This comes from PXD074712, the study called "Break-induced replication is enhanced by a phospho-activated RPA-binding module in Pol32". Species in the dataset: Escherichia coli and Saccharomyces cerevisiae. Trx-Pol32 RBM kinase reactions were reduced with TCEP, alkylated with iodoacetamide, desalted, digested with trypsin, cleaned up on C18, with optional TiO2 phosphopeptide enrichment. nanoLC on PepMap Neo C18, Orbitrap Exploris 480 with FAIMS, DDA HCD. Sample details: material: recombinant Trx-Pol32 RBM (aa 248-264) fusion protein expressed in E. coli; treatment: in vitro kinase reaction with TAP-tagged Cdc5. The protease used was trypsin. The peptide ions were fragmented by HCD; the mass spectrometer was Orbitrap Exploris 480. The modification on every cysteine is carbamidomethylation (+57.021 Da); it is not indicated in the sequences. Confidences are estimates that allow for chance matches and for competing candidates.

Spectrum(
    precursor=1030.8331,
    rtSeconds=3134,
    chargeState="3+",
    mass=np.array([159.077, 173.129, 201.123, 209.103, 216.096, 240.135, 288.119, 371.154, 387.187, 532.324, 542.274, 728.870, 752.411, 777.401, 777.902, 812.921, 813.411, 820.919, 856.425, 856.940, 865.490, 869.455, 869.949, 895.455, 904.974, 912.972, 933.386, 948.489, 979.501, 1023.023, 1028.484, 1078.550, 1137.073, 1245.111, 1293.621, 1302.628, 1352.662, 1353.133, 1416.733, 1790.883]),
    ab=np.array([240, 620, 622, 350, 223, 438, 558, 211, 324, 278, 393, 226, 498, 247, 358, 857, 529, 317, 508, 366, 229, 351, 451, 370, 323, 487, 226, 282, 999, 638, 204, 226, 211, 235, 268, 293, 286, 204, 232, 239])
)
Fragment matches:
y(5)	542.274
y(7)	752.411
y(8)	865.490
y(16)++	895.455
y(18)++	979.501
y(19)++	1023.023
y(21)++	1137.073
y(23)++	1245.111
y(25)++	1352.662
b(2)	201.123
b(4)	387.187
b(9)	933.386
y(24)-NH3++	1293.621
b(3)-H2O	240.135
a(2)	173.129
internal TG	159.077
internal HA	209.103
internal TN	216.096
internal TGE	288.119
internal PLHAL	532.324
Call: VTGETNTDDLSPAPDAWSRPDIPLHALAM - 90%
Modifications: none
Calculated mass: 3089.4764 Da
Matched intensity: 54%
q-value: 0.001
Taxon: Escherichia coli
Order not fixed by the main ion series: V1-T2, G3-E4, T5-N6, T7-D8, P12-A13, P14-D21, P23-L24, H25-M29